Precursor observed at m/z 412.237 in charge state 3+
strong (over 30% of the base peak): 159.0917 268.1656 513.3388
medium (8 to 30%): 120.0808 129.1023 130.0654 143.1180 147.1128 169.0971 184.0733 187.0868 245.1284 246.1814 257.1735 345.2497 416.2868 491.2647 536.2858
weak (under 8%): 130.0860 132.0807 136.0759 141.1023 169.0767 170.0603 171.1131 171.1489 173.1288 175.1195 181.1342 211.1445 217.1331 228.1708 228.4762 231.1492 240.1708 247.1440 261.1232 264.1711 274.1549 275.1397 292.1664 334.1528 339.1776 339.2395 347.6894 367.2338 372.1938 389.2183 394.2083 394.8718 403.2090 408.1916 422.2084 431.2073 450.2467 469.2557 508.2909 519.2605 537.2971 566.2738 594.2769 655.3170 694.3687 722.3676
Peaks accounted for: 147.1128 (y1), 246.1814 (y2), 345.2497 (y3), 173.1288 (y3^2+), 416.2868 (y4), 513.3388 (y5), 257.1735 (y5^2+), 292.1664 (b2), 389.2183 (b3), 536.2858 (b4), 722.3676 (b5), 129.1023 (y1-H2O), 130.0860 (y1-NH3), 228.1708 (y2-H2O), 274.1549 (b2-H2O), 275.1397 (b2-NH3), 372.1938 (b3-NH3), 519.2605 (b4-NH3), 264.1711 (a2), 508.2909 (a4), 694.3687 (a5), 141.1023 (int PA-CO), 143.1180 (int AV-CO), 169.0971 (int PA), 171.1131 (int AV), 217.1331 (int PF-CO), 245.1284 (int PF), 261.1232 (int YP), 268.1656 (int PAV), 334.1528 (int FW), 367.2338 (int PAVV), 408.1916 (int YPF), 431.2073 (int PFW), 120.0808 (immonium F), 136.0759 (immonium Y), 159.0917 (immonium W)
Possible sequences:
* KYPFWPAVVK | very high
Mods: none
Elemental formula: C64H91N13O12
Calculated monoisotopic mass: 1233.6910 Da
Cleavages seen: 8 of 9
Protein: PWWP domain-containing DNA repair factor 3A (PWWP3A, Q2TAK8)
Neutral mass: 1233.689 Da
Residues whose order the peaks leave open: K1-Y2

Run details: Sample source (organism): Homo sapiens. Cleavage enzyme: trypsin. For these measurements the instrument was Orbitrap Exploris 480 and fragmentation was done by HCD.